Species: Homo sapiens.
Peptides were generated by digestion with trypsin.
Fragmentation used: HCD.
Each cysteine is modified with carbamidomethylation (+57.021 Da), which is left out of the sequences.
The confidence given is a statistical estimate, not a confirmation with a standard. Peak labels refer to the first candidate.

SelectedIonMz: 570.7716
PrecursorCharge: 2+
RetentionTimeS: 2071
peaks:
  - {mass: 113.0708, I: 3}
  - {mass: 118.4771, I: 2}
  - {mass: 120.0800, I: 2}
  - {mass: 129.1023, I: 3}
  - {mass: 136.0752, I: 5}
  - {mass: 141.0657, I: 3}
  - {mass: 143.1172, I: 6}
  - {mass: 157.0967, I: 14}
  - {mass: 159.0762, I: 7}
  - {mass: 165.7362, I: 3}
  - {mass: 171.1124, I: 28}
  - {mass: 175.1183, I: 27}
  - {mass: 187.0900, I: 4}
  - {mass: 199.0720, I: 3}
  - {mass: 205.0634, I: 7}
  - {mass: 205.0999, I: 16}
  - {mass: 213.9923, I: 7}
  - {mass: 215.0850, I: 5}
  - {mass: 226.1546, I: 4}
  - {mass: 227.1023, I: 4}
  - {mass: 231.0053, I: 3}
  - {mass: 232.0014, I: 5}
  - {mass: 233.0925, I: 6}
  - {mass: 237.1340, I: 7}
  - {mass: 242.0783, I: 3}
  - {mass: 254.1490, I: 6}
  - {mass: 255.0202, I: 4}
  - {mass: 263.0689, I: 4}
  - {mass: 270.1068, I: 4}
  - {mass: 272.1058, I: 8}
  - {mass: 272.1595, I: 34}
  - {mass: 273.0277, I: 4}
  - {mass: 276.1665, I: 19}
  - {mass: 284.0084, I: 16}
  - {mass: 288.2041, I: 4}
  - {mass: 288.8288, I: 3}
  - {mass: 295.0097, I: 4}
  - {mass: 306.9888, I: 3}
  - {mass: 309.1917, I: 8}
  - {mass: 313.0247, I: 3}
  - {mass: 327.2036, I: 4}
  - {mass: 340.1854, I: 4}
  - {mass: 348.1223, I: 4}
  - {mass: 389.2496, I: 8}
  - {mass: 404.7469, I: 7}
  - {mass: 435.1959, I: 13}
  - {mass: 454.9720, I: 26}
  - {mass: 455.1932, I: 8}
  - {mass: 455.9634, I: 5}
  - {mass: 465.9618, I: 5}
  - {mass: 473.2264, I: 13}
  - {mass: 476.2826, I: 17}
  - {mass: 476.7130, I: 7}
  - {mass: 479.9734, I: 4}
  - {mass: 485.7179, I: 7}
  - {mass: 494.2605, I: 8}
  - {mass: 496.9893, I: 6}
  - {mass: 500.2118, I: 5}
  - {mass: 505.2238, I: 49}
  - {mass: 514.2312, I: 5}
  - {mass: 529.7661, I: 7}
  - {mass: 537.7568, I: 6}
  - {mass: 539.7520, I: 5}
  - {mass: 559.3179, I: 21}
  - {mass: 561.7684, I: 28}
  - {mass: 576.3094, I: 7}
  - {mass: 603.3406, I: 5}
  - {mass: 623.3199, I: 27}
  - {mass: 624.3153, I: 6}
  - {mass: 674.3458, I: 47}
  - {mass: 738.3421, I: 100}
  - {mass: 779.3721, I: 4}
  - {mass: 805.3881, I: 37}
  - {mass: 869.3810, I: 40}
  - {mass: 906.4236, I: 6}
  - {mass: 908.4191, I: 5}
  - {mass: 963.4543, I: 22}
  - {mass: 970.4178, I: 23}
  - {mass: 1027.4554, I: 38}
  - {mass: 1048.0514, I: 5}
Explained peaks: y(1) 175.12, y(2) 276.17, y(3) 389.25, y(4) 476.28, y(5) 623.32, y(6) 738.34, y(7) 869.38, y(7) 2+ 435.20, y(8) 970.42, y(8) 2+ 485.72, y(9) 1027.46, y(9) 2+ 514.23, b(2) 171.11, b(3) 272.16, y(5)-CH4SO 559.32, y(6)-CH4SO 674.35, y(7)-CH4SO 805.39, y(8)-H2O 2+ 476.71, y(9)-CH4SO 963.45, y(9)-H2O 2+ 505.22, b(3)-H2O 254.15, b(5)-H2O 500.21, a(2) 143.12, precursor-H2O 2+ 561.77, int GT-H2O 141.07, int GT 159.08, int TM-CO 205.10, int TM-H2O 215.09, int TM 233.09, int DM(+15.99) 263.07, int TMD 348.12
Candidates, best first:
1. LGTMDM(+15.99)SITR - 0.99
PTMs: oxidation on M6 | Theoretical neutral mass: 1139.5315 Da | Matched intensity: 70% | Protein match: Anaphase-promoting complex subunit 1 (ANAPC1, Q9H1A4) | Protein positions: 1217-1226